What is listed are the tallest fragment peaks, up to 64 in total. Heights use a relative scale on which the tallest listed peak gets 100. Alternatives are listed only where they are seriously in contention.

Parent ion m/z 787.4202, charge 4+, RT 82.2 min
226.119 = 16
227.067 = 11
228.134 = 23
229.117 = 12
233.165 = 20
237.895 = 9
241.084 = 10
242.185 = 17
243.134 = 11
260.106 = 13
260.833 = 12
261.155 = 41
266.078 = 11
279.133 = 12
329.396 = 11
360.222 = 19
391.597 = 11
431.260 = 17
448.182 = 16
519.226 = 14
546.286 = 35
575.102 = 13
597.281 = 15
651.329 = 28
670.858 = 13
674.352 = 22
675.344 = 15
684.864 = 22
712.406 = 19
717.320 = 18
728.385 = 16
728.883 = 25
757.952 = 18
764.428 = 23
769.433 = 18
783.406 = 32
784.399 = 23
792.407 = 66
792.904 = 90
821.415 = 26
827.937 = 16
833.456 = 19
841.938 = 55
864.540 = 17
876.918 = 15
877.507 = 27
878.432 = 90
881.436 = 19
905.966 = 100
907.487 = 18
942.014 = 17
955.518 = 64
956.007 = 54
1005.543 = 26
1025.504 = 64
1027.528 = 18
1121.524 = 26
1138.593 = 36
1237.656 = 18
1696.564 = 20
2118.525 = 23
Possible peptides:
1) LKLELDFDSHGISQVQVVLFGFQDAVNK, probability 99%
Modified residues: none | Chemical formula: C144H224N36O43 | Calculated mass: 3145.6448 Da | Intensity explained: 58% | Bonds covered: 16 of 27 | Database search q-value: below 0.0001 | Precursor neutral mass: 3145.652 Da
Annotated peaks:
ion	m/z
int. QV	228.134
int. LD	229.117
b_2+	242.185
int. LE	243.134
y_2+	261.155
y_3+	360.222
y_4+	431.260
int. GFQD	448.182
y_5+	546.286
y_6+	674.352
b_12++	684.864
b_13++	728.385
b_13++ isotope	728.883
b_14-H2O++	783.406
b_14++	792.407
b_14++ isotope	792.904
y_7+	821.415
b_15++	841.938
y_8+	878.432
b_16++	905.966
b_17++	955.518
y_9+	1025.504
y_10+	1138.593
y_11+	1237.656

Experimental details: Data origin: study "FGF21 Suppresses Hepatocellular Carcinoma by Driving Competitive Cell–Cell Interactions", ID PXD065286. Sample organism: Canis lupus familiaris. Sample details: strain: MDCK; material: cells; genotype: FLAG-tagged ASK1 stable expression with tetracycline-inducible Scrib shRNA; extract: biotin switch, anti-FLAG immunoprecipitation of ASK1, trypsin digest. The peptides result from digestion with trypsin. The data come from Q Exactive.